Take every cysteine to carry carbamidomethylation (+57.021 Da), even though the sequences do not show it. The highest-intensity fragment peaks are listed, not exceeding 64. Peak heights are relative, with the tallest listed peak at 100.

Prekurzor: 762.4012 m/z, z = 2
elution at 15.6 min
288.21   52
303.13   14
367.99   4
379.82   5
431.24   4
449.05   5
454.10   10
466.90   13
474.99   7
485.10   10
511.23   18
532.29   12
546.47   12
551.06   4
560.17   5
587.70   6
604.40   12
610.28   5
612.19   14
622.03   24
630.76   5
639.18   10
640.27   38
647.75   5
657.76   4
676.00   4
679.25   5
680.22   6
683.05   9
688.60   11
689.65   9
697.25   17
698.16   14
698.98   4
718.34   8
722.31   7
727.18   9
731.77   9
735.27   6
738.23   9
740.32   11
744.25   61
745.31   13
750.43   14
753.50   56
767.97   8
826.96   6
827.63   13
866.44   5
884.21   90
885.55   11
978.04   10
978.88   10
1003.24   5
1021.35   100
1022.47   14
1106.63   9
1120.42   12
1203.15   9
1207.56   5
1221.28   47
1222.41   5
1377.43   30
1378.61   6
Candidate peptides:
1. AGTSSVHGAPIGADGVK (0.99)
Elemental formula: C64H106N20O23 | Theoretical neutral mass: 1522.7740 Da | Mass error: +9.1 ppm | Intensity explained: 56% | Backbone bonds with an ion: 9 of 16 | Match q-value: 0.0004 | Protein match: Transketolase (C8U37_11147, A0A2T5IJH5) | Location: 257-273 | Species: Trichococcus patagoniensis | Precursor neutral mass: 1522.788 Da | Order not shown by the fragments: A1-T3, A9-A13, G15-V16
Annotated peaks:
303.13: y3
474.99: a6
485.10: b6-H2O
511.23: y11++
604.40: y13++
612.19: a7
622.03: b7-H2O
640.27: b7
647.75: y14++
679.25: b8-H2O
697.25: b8
738.23: y8-H2O
753.50: prec-H2O++
866.44: y10-H2O
884.21: y10
1021.35: y11
1022.47: y11 isotope
1106.63: b13
1120.42: y12
1207.56: y13
1221.28: b14
1222.41: b14 isotope
1377.43: b16

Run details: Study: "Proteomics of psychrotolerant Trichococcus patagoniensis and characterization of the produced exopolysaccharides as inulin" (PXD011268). This sample is of Trichococcus patagoniensis origin. Recorded for this sample: strain: DSM 18806T; material: cells; treatment: growth at 0 °C; extract: French press lysate, in-gel tryptic digest; fraction: gel slice b. Enzyme used for proteolysis: trypsin. Instrument = LTQ Orbitrap; fragmentation = CID. The fragment scans are low resolution (about ±0.5 m/z).